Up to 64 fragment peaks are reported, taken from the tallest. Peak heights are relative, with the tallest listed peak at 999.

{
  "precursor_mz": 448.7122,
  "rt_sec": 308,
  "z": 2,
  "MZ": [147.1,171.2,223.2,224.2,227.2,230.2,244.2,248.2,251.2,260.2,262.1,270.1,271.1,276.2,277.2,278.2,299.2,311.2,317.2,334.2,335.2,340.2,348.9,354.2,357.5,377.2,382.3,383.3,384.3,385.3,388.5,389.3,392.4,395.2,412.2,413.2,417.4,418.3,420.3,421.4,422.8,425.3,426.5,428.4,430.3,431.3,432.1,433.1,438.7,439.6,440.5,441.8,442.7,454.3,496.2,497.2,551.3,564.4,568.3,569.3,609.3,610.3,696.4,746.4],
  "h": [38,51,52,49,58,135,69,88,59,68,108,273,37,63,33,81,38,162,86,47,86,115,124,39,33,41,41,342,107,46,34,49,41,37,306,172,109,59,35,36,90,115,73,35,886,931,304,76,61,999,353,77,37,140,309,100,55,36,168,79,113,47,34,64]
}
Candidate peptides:
  EAQNALHN, probability 99%
Modified residues: none; Calculated monoisotopic mass: 895.4148 Da; Error: -5.5 ppm; Bond coverage: 5 of 7; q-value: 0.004; Residues whose order the peaks leave open: E1-A2, H7-N8
Peak identities:
  439.6 parent-H2O 2+
  383.3 y3
  496.2 b5-H2O
  270.1 y2
  568.3 y5
  311.2 b3-H2O
  454.3 y4
  348.9 y6 2+
  425.3 b4-H2O
  609.3 b6-H2O
  384.3 y3 13C
  569.3 y5 13C
  746.4 b7-H2O
  551.3 y5-NH3
  696.4 y6

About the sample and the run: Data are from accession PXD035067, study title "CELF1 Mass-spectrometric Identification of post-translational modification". Sample source (organism): Homo sapiens. Experimental condition: strain: MCF-10A; material: cells, GFP-CELF1 immunoprecipitate gel band; genotype: overexpression of GFP-tagged wild-type CELF1; extract: chymotrypsin digest. Digested with chymotrypsin. The peptide ions were fragmented by CID; the mass spectrometer was Orbitrap Fusion Lumos. Fragments were measured at unit resolution, so match them within 0.5 m/z.